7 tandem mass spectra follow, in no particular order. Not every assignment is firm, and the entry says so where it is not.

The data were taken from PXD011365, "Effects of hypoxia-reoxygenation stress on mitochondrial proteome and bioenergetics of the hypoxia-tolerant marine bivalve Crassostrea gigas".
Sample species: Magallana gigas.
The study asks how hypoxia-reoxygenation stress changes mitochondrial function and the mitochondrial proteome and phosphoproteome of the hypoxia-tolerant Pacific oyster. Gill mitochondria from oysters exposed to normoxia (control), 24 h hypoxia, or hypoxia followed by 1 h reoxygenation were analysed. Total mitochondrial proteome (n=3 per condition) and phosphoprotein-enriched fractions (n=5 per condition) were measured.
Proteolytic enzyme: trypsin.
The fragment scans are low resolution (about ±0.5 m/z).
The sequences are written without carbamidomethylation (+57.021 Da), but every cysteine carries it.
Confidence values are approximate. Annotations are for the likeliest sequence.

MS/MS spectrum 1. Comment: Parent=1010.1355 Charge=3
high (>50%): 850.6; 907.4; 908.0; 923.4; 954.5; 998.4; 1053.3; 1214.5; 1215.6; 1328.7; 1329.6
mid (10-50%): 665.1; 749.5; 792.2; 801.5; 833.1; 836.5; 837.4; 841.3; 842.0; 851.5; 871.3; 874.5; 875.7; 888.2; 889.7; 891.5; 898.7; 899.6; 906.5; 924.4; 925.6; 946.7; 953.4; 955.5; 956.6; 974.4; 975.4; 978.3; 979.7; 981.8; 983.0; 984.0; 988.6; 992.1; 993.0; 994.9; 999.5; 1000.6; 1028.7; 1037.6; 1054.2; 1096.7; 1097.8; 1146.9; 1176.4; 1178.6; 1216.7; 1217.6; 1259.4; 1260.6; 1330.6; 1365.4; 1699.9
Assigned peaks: 836.5 b7; 837.4 b7 13C; 850.6 b16^2; 907.4 b17^2; 923.4 b8; 924.4 b8 13C; 954.5 y8; 955.5 y8 13C; 1028.7 b19-H2O^2; 1037.6 b19^2; 1053.3 y19^2; 1096.7 y20^2; 1178.6 b11; 1214.5 y10; 1215.6 y10 13C; 1328.7 y11; 1699.9 b16
Candidate peptides:
* RQTTDSFSPGTGSM(+15.99)MVNPYPDFFTSLK isolated at M+1 [toss-up]
* RQTTDSFSPGTGSMM(+15.99)VNPYPDFFTSLK isolated at M+1 [long shot]
Positional isomers that this scan does not fully resolve.

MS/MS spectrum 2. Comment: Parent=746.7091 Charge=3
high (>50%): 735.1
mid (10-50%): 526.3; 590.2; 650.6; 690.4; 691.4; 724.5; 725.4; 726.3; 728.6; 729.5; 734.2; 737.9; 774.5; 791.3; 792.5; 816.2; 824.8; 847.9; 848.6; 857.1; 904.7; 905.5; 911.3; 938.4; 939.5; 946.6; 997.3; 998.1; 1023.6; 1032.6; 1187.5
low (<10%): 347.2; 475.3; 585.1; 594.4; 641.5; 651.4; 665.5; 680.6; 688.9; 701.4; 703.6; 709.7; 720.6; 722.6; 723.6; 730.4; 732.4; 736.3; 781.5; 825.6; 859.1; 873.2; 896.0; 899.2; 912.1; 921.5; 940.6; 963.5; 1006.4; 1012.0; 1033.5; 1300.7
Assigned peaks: 347.2 y3; 475.3 y5; 526.3 b5; 594.4 b12^2; 690.4 y7; 724.5 b14^2; 791.3 y8; 847.9 y17-H2O^2; 857.1 y17^2; 911.3 b18^2; 938.4 y9; 946.6 b19^2; 1006.4 y20^2; 1023.6 b21-H2O^2; 1032.6 b21^2; 1187.5 b12; 1300.7 b13
Candidate peptides:
* LINANPYGN(+0.98)GTAIFTTNGATAR [likely]
* LINANPYGNGTAIFTTN(+0.98)GATAR [long shot]
* LINAN(+0.98)PYGNGTAIFTTNGATAR [long shot]
* LIN(+0.98)ANPYGNGTAIFTTNGATAR [long shot]
Positional isomers that this scan does not fully resolve.

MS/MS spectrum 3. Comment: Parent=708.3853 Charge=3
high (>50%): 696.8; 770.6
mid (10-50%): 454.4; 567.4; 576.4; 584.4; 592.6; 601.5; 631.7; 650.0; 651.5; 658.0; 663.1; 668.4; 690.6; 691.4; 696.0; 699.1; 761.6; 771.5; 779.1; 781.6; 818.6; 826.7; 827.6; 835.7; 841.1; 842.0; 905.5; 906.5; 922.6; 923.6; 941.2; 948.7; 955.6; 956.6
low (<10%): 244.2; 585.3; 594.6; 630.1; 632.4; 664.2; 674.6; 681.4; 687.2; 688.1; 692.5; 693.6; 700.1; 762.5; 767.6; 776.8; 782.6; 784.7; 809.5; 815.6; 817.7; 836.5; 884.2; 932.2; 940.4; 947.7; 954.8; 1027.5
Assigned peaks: 244.2 y2; 454.4 y4; 567.4 y5; 584.4 b5; 585.3 b5 13C; 601.5 y11^2; 651.5 y6-NH3; 658.0 y12^2; 668.4 y6; 681.4 b6; 761.6 y14-H2O^2; 770.6 y14^2; 779.1 b14^2; 781.6 y7; 782.6 y7 13C; 809.5 b7; 826.7 b15-H2O^2; 835.7 b15^2; 905.5 b8-NH3; 922.6 b8; 923.6 b8 13C; 940.4 b17^2; 941.2 y17^2
Candidate peptides:
* ELNLNPQIN(+0.98)GTM(+15.99)LTIPIPK [very likely]
Mods: deamidation on N9 and oxidation on M12 | Bonds covered: 10 of 18

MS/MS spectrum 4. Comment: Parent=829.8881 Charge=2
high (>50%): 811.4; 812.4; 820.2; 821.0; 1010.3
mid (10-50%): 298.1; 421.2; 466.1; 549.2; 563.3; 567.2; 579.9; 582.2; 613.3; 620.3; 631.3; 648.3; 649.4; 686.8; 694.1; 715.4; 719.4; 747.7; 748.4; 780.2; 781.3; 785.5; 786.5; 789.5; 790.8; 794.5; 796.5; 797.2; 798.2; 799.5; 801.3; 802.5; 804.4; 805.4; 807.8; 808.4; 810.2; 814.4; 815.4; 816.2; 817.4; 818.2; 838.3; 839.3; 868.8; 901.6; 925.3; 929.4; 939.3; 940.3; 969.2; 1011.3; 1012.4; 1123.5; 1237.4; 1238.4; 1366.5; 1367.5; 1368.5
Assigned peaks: 421.2 b3; 563.3 y4; 620.3 a5; 631.3 b5-NH3; 648.3 b5; 649.4 b5 13C; 694.1 y5; 719.4 b6; 747.7 y13^2; 781.3 y6; 820.2 parent-H2O^2; 838.3 y7; 839.3 y7 13C; 939.3 y8; 940.3 y8 13C; 1010.3 y9; 1011.3 y9 13C; 1123.5 y10; 1237.4 y11; 1238.4 y11 13C; 1366.5 y12; 1367.5 y12 13C
Candidate peptides:
* YKENIATGSMLCDR isolated at M+1 [near certain]
Mods: only the fixed ones | Bonds covered: 10 of 13

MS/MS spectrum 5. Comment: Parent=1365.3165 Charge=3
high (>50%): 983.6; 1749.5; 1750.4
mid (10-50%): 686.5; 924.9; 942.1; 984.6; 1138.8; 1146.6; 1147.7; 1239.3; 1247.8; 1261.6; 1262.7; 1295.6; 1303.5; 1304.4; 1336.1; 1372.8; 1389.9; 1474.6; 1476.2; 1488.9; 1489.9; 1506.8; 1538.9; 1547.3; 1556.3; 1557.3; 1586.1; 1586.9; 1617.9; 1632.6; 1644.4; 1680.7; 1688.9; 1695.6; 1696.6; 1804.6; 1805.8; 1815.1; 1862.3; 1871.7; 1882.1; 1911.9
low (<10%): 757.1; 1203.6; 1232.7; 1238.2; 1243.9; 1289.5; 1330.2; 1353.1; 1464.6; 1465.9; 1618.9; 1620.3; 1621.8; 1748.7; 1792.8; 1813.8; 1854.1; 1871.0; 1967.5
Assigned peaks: 686.5 y6; 983.6 y9; 984.6 y9 13C; 1146.6 y10; 1147.7 y10 13C; 1203.6 b22^2; 1239.3 b23^2; 1261.6 y11; 1262.7 y11 13C; 1303.5 b24^2; 1353.1 b25^2; 1389.9 y12; 1465.9 b27-H2O^2; 1474.6 b27^2; 1488.9 y13; 1489.9 y13 13C; 1547.3 b28-H2O^2; 1556.3 b28^2; 1617.9 y14; 1618.9 y14 13C; 1688.9 y15; 1749.5 y31^2; 1792.8 b17; 1813.8 y32^2; 1854.1 b34^2
Candidate peptides:
* LAGILEPNDGTCHLN(+0.98)GEGYYTEAEVQDYPSIGQIIQK [toss-up]
* LAGILEPN(+0.98)DGTCHLNGEGYYTEAEVQDYPSIGQIIQK [long shot]
Positional isomers that this scan does not fully resolve.

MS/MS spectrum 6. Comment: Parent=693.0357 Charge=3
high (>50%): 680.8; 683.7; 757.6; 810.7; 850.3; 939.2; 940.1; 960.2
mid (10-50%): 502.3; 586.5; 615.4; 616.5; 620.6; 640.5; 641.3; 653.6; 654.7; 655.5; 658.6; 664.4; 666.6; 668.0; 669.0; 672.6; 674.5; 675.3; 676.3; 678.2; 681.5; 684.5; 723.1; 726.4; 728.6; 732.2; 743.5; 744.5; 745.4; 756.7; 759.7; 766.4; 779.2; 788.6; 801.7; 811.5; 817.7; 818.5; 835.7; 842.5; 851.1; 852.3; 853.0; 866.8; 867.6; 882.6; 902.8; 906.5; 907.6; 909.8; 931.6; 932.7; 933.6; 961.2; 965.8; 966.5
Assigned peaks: 502.3 y4; 586.5 b10^2; 615.4 y5; 668.0 b11^2 or y11^2; 726.4 b6-NH3 or y6-NH3; 732.2 b12^2; 743.5 y6; 788.6 b13^2; 906.5 y7; 907.6 y7 13C
Candidate peptides:
* KIGEEWVTDLYQLQNLK [near certain]
Mods: none | Bonds covered: 4 of 16

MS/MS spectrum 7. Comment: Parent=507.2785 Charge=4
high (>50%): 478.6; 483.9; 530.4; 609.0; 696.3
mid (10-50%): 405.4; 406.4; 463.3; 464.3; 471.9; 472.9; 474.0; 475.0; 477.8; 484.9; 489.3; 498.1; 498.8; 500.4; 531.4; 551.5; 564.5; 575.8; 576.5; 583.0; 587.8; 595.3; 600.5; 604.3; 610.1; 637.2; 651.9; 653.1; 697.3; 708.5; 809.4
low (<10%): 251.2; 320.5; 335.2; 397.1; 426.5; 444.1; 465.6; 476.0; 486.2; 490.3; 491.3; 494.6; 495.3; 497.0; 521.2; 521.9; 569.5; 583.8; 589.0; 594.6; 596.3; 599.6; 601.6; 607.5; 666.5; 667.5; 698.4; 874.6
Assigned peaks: 335.2 y3; 405.4 y7^2; 406.4 b11^3; 426.5 b8^2; 483.9 b9^2; 530.4 y9^2; 575.8 y15^3; 587.8 y10^2; 595.3 y5; 596.3 y5 13C; 609.0 b11^2; 651.9 y11^2; 696.3 y6; 697.3 y6 13C; 708.5 y12^2; 809.4 y7; 874.6 b16^2
Candidate peptides:
* DGKPLVLKDIHITMEGMK isolated at M+1 [near certain]
Mods: none | Bonds covered: 10 of 17